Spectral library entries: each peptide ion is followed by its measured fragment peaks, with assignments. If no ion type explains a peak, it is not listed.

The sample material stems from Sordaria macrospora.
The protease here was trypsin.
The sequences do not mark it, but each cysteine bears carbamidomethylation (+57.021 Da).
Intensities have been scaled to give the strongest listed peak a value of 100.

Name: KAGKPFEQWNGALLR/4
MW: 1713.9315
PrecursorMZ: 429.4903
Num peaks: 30
120.081 2 b3-H2O++
129.066 3 int AG
158.092 5 y1-NH3
159.092 26 imm. W
172.072 6 int NG
175.119 36 y1
199.181 7 int LL-CO
217.134 9 int PF-CO
227.174 2 int LL
242.149 3 int GAL
245.128 6 int PF
257.160 3 b3
271.176 11 y2-NH3
288.202 64 y2
296.166 2 b8+++
374.171 7 int PFE
384.259 4 y3-NH3
401.286 100 y3
435.229 8 b8-NH3++
472.323 21 y4
502.226 8 int PFEQ
529.346 45 y5
613.801 2 b11-NH3++
622.312 2 b11++
626.362 6 y6-NH3
629.367 2 b6
643.390 7 y6
758.398 8 y13++
886.485 19 b8
1243.626 3 b11
Confidence: very high, 99%

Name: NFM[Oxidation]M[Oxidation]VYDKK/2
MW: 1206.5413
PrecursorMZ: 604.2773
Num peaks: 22
84.081 58 imm. K-NH3
88.040 8 imm. D
120.081 34 imm. F
129.102 83 y1-H2O
130.087 11 y1-NH3
136.076 58 imm. Y
147.113 42 y1
234.124 100 a2
247.112 7 int M[Oxidation]V
262.119 21 b2
275.209 54 y2
345.155 6 b3-CH4SO
390.238 9 y3
409.154 10 b3
441.726 8 y7-CH4SO++
473.722 5 y7++
553.296 14 y4
572.277 39 p-CH4SO++
652.367 10 y5
799.399 23 y6
882.442 43 y7-CH4SO
946.436 18 y7
Confidence: very high, 99%